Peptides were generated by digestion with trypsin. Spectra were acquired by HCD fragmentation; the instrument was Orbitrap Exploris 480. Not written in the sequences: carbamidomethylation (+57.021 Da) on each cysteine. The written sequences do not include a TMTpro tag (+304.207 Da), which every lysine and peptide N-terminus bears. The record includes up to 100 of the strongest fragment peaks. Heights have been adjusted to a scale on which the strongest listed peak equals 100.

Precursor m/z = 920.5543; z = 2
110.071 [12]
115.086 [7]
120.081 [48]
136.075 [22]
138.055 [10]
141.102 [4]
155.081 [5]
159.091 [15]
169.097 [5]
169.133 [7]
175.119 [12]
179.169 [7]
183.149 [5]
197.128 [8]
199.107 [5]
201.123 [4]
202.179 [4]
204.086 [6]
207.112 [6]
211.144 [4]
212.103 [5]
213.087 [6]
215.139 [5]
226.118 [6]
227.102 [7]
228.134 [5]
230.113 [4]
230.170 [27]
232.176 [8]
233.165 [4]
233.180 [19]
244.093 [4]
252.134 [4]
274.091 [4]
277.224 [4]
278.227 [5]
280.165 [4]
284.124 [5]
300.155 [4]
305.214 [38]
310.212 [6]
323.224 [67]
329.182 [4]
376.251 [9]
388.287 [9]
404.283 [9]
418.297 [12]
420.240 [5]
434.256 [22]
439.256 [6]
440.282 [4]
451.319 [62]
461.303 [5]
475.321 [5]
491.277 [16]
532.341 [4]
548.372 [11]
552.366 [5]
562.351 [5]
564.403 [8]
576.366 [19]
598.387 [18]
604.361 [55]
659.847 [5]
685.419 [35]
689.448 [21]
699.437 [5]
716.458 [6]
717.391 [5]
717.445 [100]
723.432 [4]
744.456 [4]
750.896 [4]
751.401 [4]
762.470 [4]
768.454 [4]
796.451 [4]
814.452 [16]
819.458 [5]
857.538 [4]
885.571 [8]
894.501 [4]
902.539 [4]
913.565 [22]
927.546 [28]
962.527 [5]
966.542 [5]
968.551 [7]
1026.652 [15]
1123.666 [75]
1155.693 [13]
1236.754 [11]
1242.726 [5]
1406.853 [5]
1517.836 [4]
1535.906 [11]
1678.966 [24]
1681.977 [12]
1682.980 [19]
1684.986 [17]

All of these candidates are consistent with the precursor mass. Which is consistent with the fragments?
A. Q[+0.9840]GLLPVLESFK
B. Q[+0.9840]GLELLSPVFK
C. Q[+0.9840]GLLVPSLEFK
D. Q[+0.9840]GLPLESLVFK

Answer: A
Matched b and y ions per candidate: 15 for A, 8 for B, 12 for C and 8 for D.

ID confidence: firm
Labelled peaks: b4 = 717.445, y7 = 1123.666, y1 = 451.319, b3 = 604.361, F immonium = 120.081, whole tag = 305.214, y3 = 685.419, y5 = 927.546, b6 = 913.565, b1 = 434.256, a4 = 689.448, a3 = 576.366, y2 = 598.387, b2 = 491.277, b7 = 1026.652, b8 = 1155.693, y8 = 1236.754, a6 = 885.571, internal PV = 197.128, internal PV-CO = 169.133, internal PVLE = 439.256, internal LPV = 310.212, b9 = 1242.726, internal LP-CO = 183.149, y10 = 1406.853, b4-H2O = 699.437, y4-H2O = 796.451, internal LP = 211.144